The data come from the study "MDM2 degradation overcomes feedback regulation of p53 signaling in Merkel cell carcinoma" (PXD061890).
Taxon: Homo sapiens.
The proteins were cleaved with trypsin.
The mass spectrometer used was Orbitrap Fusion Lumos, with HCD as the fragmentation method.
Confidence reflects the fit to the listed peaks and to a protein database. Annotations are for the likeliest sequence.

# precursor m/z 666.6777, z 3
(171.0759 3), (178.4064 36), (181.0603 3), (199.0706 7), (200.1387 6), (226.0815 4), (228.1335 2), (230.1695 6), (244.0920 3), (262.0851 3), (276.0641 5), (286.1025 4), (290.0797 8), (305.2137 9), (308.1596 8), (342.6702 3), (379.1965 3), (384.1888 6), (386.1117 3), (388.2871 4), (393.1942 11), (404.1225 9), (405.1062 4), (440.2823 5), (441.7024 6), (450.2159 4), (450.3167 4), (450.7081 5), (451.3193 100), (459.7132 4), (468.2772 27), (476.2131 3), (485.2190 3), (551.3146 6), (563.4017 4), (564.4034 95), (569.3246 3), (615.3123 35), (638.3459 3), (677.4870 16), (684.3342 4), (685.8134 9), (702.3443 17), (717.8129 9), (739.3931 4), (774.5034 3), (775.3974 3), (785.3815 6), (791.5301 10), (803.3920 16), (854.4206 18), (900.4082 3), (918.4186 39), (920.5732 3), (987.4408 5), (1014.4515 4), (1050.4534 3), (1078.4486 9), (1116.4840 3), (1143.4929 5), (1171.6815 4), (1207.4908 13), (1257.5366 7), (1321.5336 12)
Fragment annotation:
  451.3193 y1 +K(tmtpro)
  564.4034 y2 +L
  677.4870 y3 +L
  791.5301 y4 +N
  920.5732 y5 +E
  468.2772 b1 +(tmtpro)-Y
  615.3123 b2 +M(ox)
  702.3443 b3 +S
  803.3920 b4 +T
  918.4186 b5 +D
  1078.4486 b6 +C(cam)
  1207.4908 b7 +E
  1321.5336 b8 +N
  774.5034 y4-NH3
  551.3146 b2-CH4SO
  638.3459 b3-CH4SO
  684.3342 b3-H2O
  739.3931 b4-CH4SO
  785.3815 b4-H2O
  854.4206 b5-CH4SO
  900.4082 b5-H2O
  1014.4515 b6-CH4SO
  1143.4929 b7-CH4SO
  1257.5366 b8-CH4SO
  440.2823 a1
  775.3974 a4
  1050.4534 a6
  200.1387 internal-NL-CO
  226.0815 internal-EN-H2O
  228.1335 internal-NL
  244.0920 internal-EN
  262.0851 internal-C(cam)E-CO
  276.0641 internal-DC(cam)
  290.0797 internal-C(cam)E
  386.1117 internal-C(cam)EN-H2O
  404.1225 internal-C(cam)EN
  405.1062 internal-DC(cam)E
  305.2137 intact tag
Matches:
1. (tmtpro)-YM(ox)STDC(cam)ENLLK(tmtpro) (high)
Molecular formula: C73[13C]14H142N16[15N]4O28S2
Monoisotopic mass: 1997.0095 Da
Matched intensity: 77%
Bond coverage: 10 of 10
Precursor neutral mass: 1997.011 Da
Residues whose order the peaks leave open: none